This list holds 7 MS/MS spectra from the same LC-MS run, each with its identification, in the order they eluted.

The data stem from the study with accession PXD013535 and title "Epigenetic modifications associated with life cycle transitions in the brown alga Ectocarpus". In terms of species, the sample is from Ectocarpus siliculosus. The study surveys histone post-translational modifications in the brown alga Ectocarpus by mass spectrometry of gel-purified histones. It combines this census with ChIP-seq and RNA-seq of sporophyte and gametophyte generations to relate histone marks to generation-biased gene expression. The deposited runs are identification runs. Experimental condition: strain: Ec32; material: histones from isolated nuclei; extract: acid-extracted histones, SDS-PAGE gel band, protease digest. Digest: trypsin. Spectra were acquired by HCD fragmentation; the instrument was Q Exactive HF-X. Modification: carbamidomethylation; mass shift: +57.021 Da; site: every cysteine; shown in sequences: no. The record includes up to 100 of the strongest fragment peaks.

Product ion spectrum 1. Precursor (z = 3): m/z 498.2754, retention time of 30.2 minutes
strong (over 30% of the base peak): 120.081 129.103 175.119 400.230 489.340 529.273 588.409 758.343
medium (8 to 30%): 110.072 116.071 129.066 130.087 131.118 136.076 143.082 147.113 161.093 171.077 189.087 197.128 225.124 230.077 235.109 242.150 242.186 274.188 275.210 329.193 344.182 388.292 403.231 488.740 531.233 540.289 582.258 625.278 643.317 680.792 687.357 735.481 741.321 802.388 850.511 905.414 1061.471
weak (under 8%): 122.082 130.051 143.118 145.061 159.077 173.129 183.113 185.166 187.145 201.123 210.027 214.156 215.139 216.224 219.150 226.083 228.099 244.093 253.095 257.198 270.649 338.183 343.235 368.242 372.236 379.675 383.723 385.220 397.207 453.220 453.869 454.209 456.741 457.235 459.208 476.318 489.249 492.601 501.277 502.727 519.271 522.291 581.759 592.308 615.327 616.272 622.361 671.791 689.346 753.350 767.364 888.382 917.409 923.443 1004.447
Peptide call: RTAAENDFVTLKK
Match confidence: 99%
Fragment ions: {"imm. F": 120.081, "y(1)-H2O": 129.103, "y(1)-NH3": 130.087, "internal AA": 143.082, "y(1)": 147.113, "internal VT-CO": 173.129, "internal VT-H2O": 183.113, "internal TL-CO": 187.145, "internal TL-H2O": 197.128, "internal VT": 201.123, "internal TL": 215.139, "internal EN-H2O": 226.083, "internal ND": 230.077, "internal LK": 242.186, "internal EN": 244.093, "y(2)-H2O": 257.198, "y(2)": 275.210, "b(3)": 329.193, "internal TLK": 343.235, "y(6)++": 368.242, "a(4)": 372.236, "b(7)++": 379.675, "y(3)": 388.292, "b(4)": 400.230, "y(4)": 489.340, "precursor-NH3+++": 492.601, "a(5)": 501.277, "b(5)": 529.273, "y(5)": 588.409, "b(6)": 643.317, "y(6)": 735.481, "b(7)-NH3": 741.321, "b(7)": 758.343, "y(7)": 850.511, "b(8)-NH3": 888.382, "b(8)": 905.414}
Likely interfering peptide: IQSTGSDDFHEVR [z=3] - y(1) 175.119, b(2) 242.150, y(2) 274.188, y(3) 403.231, y(4) 540.289, y(5) 687.357, y(6) 802.388, y(7) 917.409, y(8) 1004.447, y(9) 1061.471

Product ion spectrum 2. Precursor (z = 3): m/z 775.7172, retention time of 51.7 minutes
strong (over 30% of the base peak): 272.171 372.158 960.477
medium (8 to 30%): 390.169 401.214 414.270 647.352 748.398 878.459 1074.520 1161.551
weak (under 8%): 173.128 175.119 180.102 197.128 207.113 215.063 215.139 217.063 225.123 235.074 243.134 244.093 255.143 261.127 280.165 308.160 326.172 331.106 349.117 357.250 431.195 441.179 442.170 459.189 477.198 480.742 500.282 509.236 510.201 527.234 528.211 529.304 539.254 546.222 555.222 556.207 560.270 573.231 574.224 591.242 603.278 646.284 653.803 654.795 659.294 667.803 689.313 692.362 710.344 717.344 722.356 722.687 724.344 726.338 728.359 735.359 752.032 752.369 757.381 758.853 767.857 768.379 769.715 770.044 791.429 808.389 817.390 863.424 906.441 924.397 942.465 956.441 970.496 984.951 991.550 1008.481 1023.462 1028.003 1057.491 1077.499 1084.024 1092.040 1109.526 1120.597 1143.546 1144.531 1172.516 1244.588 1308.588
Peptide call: AAQDKDRYEQELSVYDGPLK
Match confidence: 99%
Fragment ions: {"y(3)": 357.250, "y(4)": 414.270, "y(5)": 529.304, "b(9)++": 539.254, "b(10)++": 603.278, "b(11)-NH3++": 659.294, "b(11)++": 667.803, "y(6)": 692.362, "b(12)++": 724.344, "y(18)+++": 728.359, "b(13)-H2O++": 758.853, "b(13)++": 767.857, "b(7)-NH3": 768.379, "precursor-H2O+++": 769.715, "precursor-NH3+++": 770.044, "y(7)": 791.429, "b(14)-H2O++": 808.389, "b(14)++": 817.390, "y(8)": 878.459, "y(15)++": 906.441, "b(16)++": 956.441, "y(16)++": 970.496, "b(17)++": 984.951, "y(9)": 991.550, "y(17)++": 1028.003, "b(9)": 1077.499, "y(18)++": 1092.040, "y(10)": 1120.597}
Likely interfering peptide: ELM(ox)SNPDTFVEPR [z=2] - y(1) 175.119, b(2) 243.134, y(2) 272.171, b(3) 390.169, y(3) 401.214, b(4) 477.198, y(4) 500.282, b(5) 591.242, y(5) 647.352, y(6) 748.398, y(7) 863.424, y(8) 960.477, y(9) 1074.520, y(10) 1161.551, y(11) 1308.588

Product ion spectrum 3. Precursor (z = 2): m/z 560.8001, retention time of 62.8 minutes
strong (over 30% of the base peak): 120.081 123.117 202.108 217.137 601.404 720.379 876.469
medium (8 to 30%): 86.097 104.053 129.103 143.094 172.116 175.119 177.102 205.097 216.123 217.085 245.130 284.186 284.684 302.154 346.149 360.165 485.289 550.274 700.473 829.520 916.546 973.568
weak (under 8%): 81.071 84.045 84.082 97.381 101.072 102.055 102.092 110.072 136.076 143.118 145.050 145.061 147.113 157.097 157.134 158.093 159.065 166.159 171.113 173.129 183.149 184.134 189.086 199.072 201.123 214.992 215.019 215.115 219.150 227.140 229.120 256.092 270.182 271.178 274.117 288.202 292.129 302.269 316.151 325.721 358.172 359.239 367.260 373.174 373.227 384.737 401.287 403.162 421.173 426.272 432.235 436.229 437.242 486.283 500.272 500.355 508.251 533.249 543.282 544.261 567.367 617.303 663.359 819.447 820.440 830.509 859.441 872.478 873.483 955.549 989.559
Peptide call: MIGVGINGFGR
Match confidence: 99%
Fragment ions: {"imm. L/I": 86.097, "imm. M": 104.053, "imm. F": 120.081, "internal GV-CO": 129.103, "internal IG-CO": 143.118, "internal GV": 157.097, "y(1)-NH3": 158.093, "internal IG": 171.113, "y(1)": 175.119, "y(2)-NH3": 215.115, "a(2)": 217.137, "b(2)": 245.130, "internal IGV": 270.182, "b(3)": 302.154, "y(4)": 436.229, "y(5)-NH3": 533.249, "y(5)": 550.274, "y(6)": 663.359, "y(7)": 720.379, "y(8)": 819.447, "y(9)-NH3": 859.441, "y(9)": 876.469, "y(10)": 989.559}
Likely interfering peptide: FGSEVTVLIR [z=2] - b(2) 205.097, y(2) 288.202, b(3) 292.129, y(3) 401.287, b(4) 421.173, y(4) 500.355, y(5) 601.404, y(6) 700.473, y(7) 829.520, y(8) 916.546, y(9) 973.568

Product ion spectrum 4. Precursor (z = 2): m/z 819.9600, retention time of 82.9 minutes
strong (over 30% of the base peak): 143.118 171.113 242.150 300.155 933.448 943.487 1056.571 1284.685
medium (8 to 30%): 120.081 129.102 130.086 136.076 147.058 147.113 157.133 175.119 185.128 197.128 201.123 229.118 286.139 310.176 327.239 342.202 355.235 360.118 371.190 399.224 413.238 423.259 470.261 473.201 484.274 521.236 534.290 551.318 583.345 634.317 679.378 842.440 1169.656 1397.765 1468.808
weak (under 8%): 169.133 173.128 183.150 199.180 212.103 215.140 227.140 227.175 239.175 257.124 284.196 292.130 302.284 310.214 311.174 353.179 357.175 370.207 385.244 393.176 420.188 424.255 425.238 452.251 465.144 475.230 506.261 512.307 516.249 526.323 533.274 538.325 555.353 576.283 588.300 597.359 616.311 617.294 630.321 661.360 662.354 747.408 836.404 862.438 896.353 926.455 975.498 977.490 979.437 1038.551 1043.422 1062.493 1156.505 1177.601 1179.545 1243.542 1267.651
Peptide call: AVALDLLTYQQLYK
Match confidence: 99%
Fragment ions: {"y(1)-H2O": 129.102, "y(1)-NH3": 130.086, "imm. Y": 136.076, "a(2)": 143.118, "y(1)": 147.113, "internal AL-CO": 157.133, "b(2)": 171.113, "internal AL": 185.128, "internal LT-H2O": 197.128, "internal LL-CO": 199.180, "internal LD-CO": 201.123, "internal LT": 215.140, "internal LL": 227.175, "internal LD": 229.118, "b(3)": 242.150, "internal QQ": 257.124, "internal VAL": 284.196, "internal YQ": 292.130, "internal ALD": 300.155, "y(2)": 310.176, "a(4)": 327.239, "internal LDL": 342.202, "b(4)": 355.235, "internal QQL": 370.207, "internal TYQ": 393.176, "internal VALD": 399.224, "internal ALDL": 413.238, "internal YQQ": 420.188, "y(3)": 423.259, "b(5)-H2O": 452.251, "b(5)": 470.261, "internal LTYQ": 506.261, "internal TYQQ": 521.236, "internal YQQL": 533.274, "y(4)-NH3": 534.290, "y(4)": 551.318, "a(6)": 555.353, "b(6)": 583.345, "y(5)-NH3": 662.354, "y(5)": 679.378, "y(6)": 842.440, "y(7)-NH3": 926.455, "y(7)": 943.487, "y(8)": 1056.571, "y(9)": 1169.656, "y(10)-NH3": 1267.651, "y(10)": 1284.685, "y(11)": 1397.765, "y(12)": 1468.808}

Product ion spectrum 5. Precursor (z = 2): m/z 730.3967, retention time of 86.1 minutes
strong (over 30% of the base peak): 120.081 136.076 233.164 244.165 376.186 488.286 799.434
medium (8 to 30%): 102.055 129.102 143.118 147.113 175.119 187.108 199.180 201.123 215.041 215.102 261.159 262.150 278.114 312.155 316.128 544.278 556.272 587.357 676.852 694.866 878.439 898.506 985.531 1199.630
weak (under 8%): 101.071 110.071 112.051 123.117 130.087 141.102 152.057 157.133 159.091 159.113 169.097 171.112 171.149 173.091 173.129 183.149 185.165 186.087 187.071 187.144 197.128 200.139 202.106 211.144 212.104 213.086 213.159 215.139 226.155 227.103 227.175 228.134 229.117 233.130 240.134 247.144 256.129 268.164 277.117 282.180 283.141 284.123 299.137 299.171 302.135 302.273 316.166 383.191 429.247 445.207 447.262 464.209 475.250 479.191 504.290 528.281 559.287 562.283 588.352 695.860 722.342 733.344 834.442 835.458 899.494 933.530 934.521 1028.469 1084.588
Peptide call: FLDVSVPDVPFPK
Match confidence: 99%
Fragment ions: {"imm. F": 120.081, "y(1)-H2O": 129.102, "y(1)-NH3": 130.087, "y(1)": 147.113, "internal VS-CO": 159.113, "internal VS-H2O": 169.097, "internal VS": 187.108, "internal VP": 197.128, "internal LD-CO": 201.123, "internal PD": 213.086, "internal DV": 215.102, "y(2)-H2O": 226.155, "internal LD": 229.117, "a(2)": 233.164, "y(2)": 244.165, "b(2)": 261.159, "internal DVS-H2O": 284.123, "internal DVS": 302.135, "internal VPD": 312.155, "b(3)": 376.186, "a(4)": 447.262, "b(4)": 475.250, "y(4)": 488.286, "b(5)-H2O": 544.278, "internal PDVPF": 556.272, "b(5)": 562.283, "y(5)": 587.357, "y(7)": 799.434, "y(8)": 898.506, "y(9)": 985.531, "y(10)": 1084.588, "y(11)": 1199.630}

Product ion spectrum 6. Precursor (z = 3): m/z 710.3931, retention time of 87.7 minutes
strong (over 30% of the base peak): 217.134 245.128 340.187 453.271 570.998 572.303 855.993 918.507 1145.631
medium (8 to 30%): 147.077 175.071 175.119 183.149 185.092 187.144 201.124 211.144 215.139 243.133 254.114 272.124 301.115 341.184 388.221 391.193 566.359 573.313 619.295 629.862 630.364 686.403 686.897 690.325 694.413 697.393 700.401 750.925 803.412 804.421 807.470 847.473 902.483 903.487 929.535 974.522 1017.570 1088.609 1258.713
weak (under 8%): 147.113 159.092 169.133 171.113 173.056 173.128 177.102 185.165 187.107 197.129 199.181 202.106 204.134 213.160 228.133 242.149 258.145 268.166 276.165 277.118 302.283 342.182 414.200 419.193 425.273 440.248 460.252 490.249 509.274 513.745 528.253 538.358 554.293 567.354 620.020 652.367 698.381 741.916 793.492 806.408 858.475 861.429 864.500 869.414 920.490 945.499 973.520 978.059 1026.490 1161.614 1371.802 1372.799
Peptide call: SSPFPLELIGAVAFKPSPSGK
Match confidence: 99%
Fragment ions: {"a(2)": 147.077, "y(1)": 147.113, "b(2)": 175.071, "y(2)-NH3": 187.107, "y(2)": 204.134, "internal GAV": 228.133, "internal IGA": 242.149, "b(3)-H2O": 254.114, "b(3)": 272.124, "internal PLE": 340.187, "internal PFP": 342.182, "y(4)": 388.221, "b(4)": 419.193, "internal PLEL": 453.271, "y(6)-H2O": 554.293, "internal PLELI": 566.359, "y(6)": 572.303, "y(12)++": 573.313, "y(18)+++": 620.020, "y(13)++": 629.862, "y(13)++ isotope": 630.364, "y(19)+++": 652.367, "y(14)++": 686.403, "internal PFPLEL": 697.393, "y(7)": 700.401, "y(15)-H2O++": 741.916, "y(15)++": 750.925, "y(16)++": 807.470, "y(8)": 847.473, "y(17)++": 855.993, "y(9)": 918.507, "y(18)++": 929.535, "y(19)++": 978.059, "y(10)": 1017.570, "y(11)": 1088.609, "y(12)": 1145.631, "y(13)": 1258.713, "y(14)": 1371.802, "y(14) isotope": 1372.799}
Likely interfering peptide: GDQINPGSVVSVAVLAEDVEK [z=3] - b(2) 173.056, b(3) 301.115, b(4) 414.200, y(4) 490.249, y(5) 619.295, y(7) 803.412, y(8) 902.483, y(9) 973.520

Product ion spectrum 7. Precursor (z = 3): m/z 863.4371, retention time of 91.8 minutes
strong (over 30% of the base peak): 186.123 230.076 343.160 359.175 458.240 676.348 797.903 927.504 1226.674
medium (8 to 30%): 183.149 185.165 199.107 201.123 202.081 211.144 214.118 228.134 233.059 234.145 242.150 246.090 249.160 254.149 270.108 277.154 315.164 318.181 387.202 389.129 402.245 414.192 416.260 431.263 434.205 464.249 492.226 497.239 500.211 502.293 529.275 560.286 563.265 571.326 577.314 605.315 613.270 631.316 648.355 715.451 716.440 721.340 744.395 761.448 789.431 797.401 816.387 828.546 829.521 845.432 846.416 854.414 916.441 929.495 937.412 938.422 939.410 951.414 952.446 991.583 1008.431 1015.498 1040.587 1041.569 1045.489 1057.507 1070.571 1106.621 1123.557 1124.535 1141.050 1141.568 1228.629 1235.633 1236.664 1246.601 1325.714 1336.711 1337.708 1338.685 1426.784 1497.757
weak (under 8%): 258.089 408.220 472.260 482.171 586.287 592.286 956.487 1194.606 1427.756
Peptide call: NDLATAVM(ox)GSWTVWIPAHTINFK
Match confidence: 90%
Fragment ions: {"a(2)": 202.081, "b(2)": 230.076, "y(2)-NH3": 277.154, "a(3)": 315.164, "b(3)": 343.160, "internal WTV": 387.202, "y(3)": 408.220, "b(4)": 414.192, "y(8)++": 464.249, "b(5)-H2O": 497.239, "b(6)": 586.287, "y(10)-NH3++": 605.315, "y(8)": 927.504, "y(9)": 1040.587, "y(20)++": 1123.557, "y(10)": 1226.674, "y(22)-H2O++": 1228.629, "y(11)": 1325.714, "y(12)": 1426.784}
Likely interfering peptide: MPCTEDYLSLILNR [z=2] - b(3) 389.129, y(3) 402.245, y(9) 1106.621, y(11) 1336.711